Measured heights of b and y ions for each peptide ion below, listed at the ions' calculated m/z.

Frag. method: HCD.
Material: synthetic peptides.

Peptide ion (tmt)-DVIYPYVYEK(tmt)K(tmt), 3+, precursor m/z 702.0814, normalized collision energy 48
345.197 → 100 b1;
367.270 → 2 y2^2+;
376.276 → 16 y1;
444.266 → 61 b2;
557.350 → 34 b3;
692.916 → 1 y7^2+;
720.413 → 13 b4;
733.534 → 2 y2;
862.576 → 1 y3;
980.529 → 1 b6;
1025.640 → 2 y4

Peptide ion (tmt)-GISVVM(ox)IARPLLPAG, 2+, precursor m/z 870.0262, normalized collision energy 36
244.129 → 100 y3;
287.192 → 76 b1;
357.213 → 13 y4;
400.276 → 89 b2;
487.308 → 86 b3;
567.350 → 14 y6;
586.376 → 81 b4;
586.855 → 20 b9^2+;
685.445 → 86 b5;
691.923 → 11 b11^2+;
723.451 → 12 y7;
748.465 → 29 b12^2+;
794.488 → 26 y8;
832.480 → 29 b6;
907.572 → 24 y9;
945.564 → 6 b7;
1016.601 → 4 b8;
1054.608 → 9 y10;
1153.676 → 7 y11;
1339.777 → 10 y13

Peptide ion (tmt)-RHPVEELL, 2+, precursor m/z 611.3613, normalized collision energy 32
132.102 → 4 y1;
245.186 → 6 y2;
360.229 → 16 b4^2+;
386.271 → 13 b1;
424.751 → 35 b5^2+;
489.272 → 100 b6^2+;
523.330 → 12 b2;
545.814 → 64 b7^2+;
602.340 → 18 y5;
699.392 → 5 y6;
719.451 → 2 b4;
836.451 → 3 y7;
848.494 → 2 b5;
977.537 → 8 b6;
1090.621 → 1 b7

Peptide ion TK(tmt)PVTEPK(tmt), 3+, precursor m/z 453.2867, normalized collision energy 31
237.168 → 23 y2^2+;
278.686 → 2 b3^2+;
328.221 → 2 b4^2+;
376.276 → 17 y1;
378.744 → 2 b5^2+;
443.266 → 1 b6^2+;
450.274 → 7 y6^2+;
459.313 → 85 b2;
473.328 → 100 y2;
602.371 → 10 y3;
655.434 → 7 b4;
703.419 → 38 y4;
756.482 → 3 b5;
802.487 → 4 y5;
885.524 → 3 b6;
899.540 → 2 y6